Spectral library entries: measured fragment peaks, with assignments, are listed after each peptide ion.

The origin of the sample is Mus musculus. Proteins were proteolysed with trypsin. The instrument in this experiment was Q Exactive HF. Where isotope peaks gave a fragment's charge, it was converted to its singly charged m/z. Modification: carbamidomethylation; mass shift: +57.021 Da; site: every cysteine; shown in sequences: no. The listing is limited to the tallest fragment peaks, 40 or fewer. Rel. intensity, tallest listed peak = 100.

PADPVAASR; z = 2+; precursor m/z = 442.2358
141.102 18 a2
147.113 3
169.097 14 b2
175.119 14 y1
180.102 1
183.113 2
185.092 2
192.802 2
197.129 2 internal-PV
212.139 3
226.118 2
230.112 1 internal-AAS
254.161 1
258.145 3
260.197 2
272.172 47
284.124 28 b3
284.159 2
287.072 2
300.677 3 y6(2+)
344.801 2
349.184 2 y7-18(2+)
354.372 1
393.243 1
397.407 1
404.225 7 y4
423.261 1
448.253 7
450.886 1
487.300 1
503.292 7 y5
548.180 23
576.309 3
600.346 100 y6
605.288 2
609.326 1
612.180 13
715.373 29 y7
786.410 20 y8
883.465 13 p
P(correct): 99%

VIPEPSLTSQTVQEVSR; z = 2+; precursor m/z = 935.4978
147.113 1
175.119 2 y1
185.092 1 internal-PS
185.165 4 a2
199.108 7 internal-PE-28
213.159 2 b2
219.080 2
227.103 16 internal-PE
280.165 1
361.219 3 y3
381.214 2
490.260 2 y4
506.641 1
524.272 1 internal-PEPSL
570.051 2
605.903 1
618.322 4 y5
707.373 1 y13-18(2+)
707.864 2 y13-17(2+)
719.370 2
747.374 1
818.434 1 y7
820.920 2
823.912 1
856.006 1
905.471 2
1033.531 10 y9
1062.583 9
1118.942 1
1134.573 14 y10
1149.619 4
1279.995 1
1334.696 1 y12
1374.589 1
1394.534 1
1431.743 100 y13
1657.840 65 y15
1742.297 1
1881.684 1
P(correct): 98%

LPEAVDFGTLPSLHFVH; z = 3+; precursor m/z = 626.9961
156.077 10 y1
183.149 4 a2
199.107 3 internal-PE-28
211.144 4 b2
227.102 8 internal-PE
255.145 3 y2
285.134 4 internal-HF
298.139 11 internal-PEA
340.187 3 b3
383.227 2 a4
384.203 2 y3-18
397.207 6 internal-PEAV
402.213 4 y3
403.160 2
411.223 3 b4
413.266 2
435.234 5 internal-PSLH
482.296 2 a5
510.292 2 b5
512.235 10 internal-PEAVD
539.272 9 y4
554.307 5
582.303 18 internal-PSLHF
625.320 8 b6
652.356 3 y5
681.370 19 internal-PSLHFV
697.361 3
739.387 7 y6
771.364 3
772.385 2 b7
799.358 6
817.371 2
829.409 4 b8
836.440 100 y7
884.453 4
912.445 13 b9-18
930.456 5 b9
949.525 3 y8
1107.592 3 y10
1765.889 7 y16
P(correct): 99%